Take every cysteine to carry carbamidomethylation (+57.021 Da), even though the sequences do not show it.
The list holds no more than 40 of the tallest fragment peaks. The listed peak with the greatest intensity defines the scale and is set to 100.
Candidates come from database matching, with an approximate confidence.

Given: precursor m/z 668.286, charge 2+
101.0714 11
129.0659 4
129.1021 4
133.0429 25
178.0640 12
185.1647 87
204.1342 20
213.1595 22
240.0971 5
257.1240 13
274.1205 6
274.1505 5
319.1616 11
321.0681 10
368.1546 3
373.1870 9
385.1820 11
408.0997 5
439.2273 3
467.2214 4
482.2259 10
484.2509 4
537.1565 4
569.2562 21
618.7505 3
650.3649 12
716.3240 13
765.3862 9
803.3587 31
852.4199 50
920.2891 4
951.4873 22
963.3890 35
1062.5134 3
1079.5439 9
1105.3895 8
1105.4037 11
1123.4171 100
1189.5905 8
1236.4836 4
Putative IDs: {"VICCSFSYDGK": "secure"}
PTMs: only the fixed ones
Formula: C57H86N14O19S2
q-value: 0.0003
Marked peaks: 129.1021 is y1-H2O+ | 133.0429 is immonium C(cam) | 185.1647 is a2+ | 204.1342 is y2+ | 213.1595 is b2+ | 274.1205 is int(IC) | 319.1616 is y3+ | 321.0681 is int(CC) | 373.1870 is b3+ | 408.0997 is int(CCS) | 482.2259 is y4+ | 569.2562 is y5+ | 618.7505 is y10++ | 716.3240 is y6+ | 803.3587 is y7+ | 963.3890 is y8+ | 1105.4037 is y9-H2O+ | 1123.4171 is y9+ | 1236.4836 is y10+

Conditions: The sample was prepared from Arabidopsis thaliana. The sample: strain: Col-0; material: root; treatment: biotin 150 µM, 1 h; extract: streptavidin pull-down of biotinylated proteins. The sample was digested using trypsin. Spectra from Q Exactive HF. The peak lists were processed by MaxQuant, which moves fragments of known charge to their 1+ m/z.